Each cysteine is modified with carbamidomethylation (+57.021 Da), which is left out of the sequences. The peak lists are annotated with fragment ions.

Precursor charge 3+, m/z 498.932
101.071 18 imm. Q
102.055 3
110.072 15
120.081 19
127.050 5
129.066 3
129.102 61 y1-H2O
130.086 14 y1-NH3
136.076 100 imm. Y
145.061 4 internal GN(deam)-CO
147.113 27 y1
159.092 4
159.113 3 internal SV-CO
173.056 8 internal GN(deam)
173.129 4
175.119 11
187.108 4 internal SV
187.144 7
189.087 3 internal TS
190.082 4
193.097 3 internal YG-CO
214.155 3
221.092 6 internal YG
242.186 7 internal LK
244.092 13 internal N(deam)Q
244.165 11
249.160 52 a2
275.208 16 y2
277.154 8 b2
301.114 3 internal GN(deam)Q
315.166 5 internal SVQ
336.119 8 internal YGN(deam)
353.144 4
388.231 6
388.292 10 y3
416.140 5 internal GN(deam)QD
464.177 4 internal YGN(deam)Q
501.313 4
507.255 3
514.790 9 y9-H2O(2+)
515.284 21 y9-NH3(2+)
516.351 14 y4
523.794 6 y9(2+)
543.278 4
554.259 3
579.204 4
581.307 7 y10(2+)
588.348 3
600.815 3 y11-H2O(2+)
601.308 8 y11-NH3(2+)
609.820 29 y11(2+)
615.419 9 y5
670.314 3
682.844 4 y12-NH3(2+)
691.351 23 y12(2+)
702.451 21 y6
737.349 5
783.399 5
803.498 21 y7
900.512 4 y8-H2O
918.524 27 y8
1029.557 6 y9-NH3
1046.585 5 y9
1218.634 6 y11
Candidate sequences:
1) IYGN(deam)QDTSVQLKK: very strong
Modified residues: deamidation on N4 | Monoisotopic mass: 1493.7726 Da | Backbone bonds with an ion: 12 of 12 | Neutral mass: 1493.774 Da

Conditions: The digest was prepared with trypsin. What were the spectra measured on? Q Exactive HF-X.